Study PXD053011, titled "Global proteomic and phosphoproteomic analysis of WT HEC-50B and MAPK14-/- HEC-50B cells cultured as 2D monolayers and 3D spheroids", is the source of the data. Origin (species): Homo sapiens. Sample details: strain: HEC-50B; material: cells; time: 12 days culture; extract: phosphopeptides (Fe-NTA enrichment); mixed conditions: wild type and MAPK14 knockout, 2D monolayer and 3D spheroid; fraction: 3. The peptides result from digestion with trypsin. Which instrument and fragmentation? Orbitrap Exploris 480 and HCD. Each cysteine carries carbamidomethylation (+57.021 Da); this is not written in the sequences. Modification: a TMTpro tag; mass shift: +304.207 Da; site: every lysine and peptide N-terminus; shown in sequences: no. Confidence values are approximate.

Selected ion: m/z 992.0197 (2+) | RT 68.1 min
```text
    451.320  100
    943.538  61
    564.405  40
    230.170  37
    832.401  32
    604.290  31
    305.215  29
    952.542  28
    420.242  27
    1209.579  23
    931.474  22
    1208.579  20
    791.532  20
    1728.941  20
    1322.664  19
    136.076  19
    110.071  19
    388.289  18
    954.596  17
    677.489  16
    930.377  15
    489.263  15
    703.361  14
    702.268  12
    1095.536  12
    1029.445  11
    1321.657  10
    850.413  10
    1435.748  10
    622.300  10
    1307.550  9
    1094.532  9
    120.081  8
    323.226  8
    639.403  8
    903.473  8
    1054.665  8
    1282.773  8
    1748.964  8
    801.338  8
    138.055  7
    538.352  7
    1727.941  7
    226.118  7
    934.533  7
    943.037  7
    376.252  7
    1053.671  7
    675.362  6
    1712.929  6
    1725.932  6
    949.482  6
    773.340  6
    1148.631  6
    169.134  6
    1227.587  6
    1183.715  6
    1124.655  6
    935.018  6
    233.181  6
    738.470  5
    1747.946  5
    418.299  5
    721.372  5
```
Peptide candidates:
  DS[Phospho]DVEVYNIIK, near certain
Formula: C73[13C]14H142N15[15N]4O30P | Precursor error: -0.5 ppm | Explained intensity: 55% | Neutral mass: 1982.025 Da | Residues the ladder does not order: S2-D3
Explained peaks:
136.08: immonium Y
305.22: whole tag
420.24: b1
451.32: y1
489.26: b2-98
564.41: y2
604.29: b3-98
677.49: y3
702.27: b3
703.36: b4-98
773.34: a4
791.53: y4
801.34: b4
832.40: b5-98
930.38: b5
931.47: b6-98
943.04: precursor-98^2
954.60: y5
1029.45: b6
1053.67: y6
1094.53: b7-98
1095.54: b7-98 M+1
1208.58: b8-98
1209.58: b8-98 M+1
1321.66: b9-98